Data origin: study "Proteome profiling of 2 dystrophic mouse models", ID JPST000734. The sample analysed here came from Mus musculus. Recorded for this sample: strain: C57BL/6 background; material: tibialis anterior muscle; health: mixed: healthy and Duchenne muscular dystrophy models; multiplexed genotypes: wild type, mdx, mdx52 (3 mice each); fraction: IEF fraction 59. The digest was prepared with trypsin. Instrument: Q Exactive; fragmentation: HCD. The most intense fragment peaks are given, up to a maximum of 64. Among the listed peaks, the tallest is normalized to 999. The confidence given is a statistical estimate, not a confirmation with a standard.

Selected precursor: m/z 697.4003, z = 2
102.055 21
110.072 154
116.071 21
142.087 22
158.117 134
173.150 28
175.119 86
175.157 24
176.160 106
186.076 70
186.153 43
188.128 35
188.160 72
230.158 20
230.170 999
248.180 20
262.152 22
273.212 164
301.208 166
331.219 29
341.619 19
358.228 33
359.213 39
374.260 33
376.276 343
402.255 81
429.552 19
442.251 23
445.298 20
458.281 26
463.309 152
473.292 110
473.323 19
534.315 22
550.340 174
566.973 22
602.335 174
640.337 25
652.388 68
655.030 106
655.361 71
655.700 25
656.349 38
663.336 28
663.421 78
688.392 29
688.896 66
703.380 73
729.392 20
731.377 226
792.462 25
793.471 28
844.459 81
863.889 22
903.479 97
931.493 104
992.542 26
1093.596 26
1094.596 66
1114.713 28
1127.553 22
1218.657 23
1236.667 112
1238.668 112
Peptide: (tmt)-ATAEEISSK(tmt)
Reliability: 99%
Mods: a TMT 6/10/11-plex tag on the N-terminus and a TMT 6/10/11-plex tag on K9
Calculated monoisotopic mass: 1392.7866 Da
Matched intensity: 60%
Bond coverage: 8 of 8
Protein: 2,4-dienoyl-CoA reductase [(3E)-enoyl-CoA-producing], mitochondrial (Decr1, Q9CQ62)
Residues: 98-106
Neutral mass: 1392.786 Da
Order not fixed by the main ion series: none
Ions assigned: immonium E = 102.055, intact tag = 230.170, a1 = 273.212, b1 = 301.208, a2 = 374.260, y1 = 376.276, b2 = 402.255, a3 = 445.298, y2 = 463.309, b3 = 473.292, y3 = 550.340, b4 = 602.335, y4 = 663.421, precursor-H2O^2 = 688.392, a5 = 703.380, b5 = 731.377, y5 = 792.462, b6 = 844.459, b7 = 931.493, y7 = 992.542, y8 = 1093.596